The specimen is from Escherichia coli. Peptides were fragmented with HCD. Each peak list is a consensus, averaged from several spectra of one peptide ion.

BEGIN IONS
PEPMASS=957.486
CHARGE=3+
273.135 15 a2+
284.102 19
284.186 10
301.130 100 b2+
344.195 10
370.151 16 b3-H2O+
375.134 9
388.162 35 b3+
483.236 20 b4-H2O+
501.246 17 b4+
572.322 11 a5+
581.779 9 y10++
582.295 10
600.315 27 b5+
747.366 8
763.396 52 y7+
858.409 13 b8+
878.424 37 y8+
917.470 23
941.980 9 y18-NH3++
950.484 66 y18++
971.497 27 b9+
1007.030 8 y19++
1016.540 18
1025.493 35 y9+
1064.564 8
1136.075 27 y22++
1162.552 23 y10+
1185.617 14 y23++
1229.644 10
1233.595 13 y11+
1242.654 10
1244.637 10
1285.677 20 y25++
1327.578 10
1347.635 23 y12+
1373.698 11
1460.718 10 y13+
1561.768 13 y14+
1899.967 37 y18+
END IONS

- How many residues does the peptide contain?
  27 amino acid residues.

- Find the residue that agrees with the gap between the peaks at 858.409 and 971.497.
  The gap is 113.088, which matches leucine or isoleucine (L/I), residue mass 113.084.

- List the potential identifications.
  1. YHSLVGSNIPAGLTINAHFN[Deamidated]GMVMAVR	high

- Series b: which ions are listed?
  b2, b3, b4, b5, b8 and b9.

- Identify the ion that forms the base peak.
  It is b2+ at m/z 301.130: the first 2 residues (YH), charge 1+.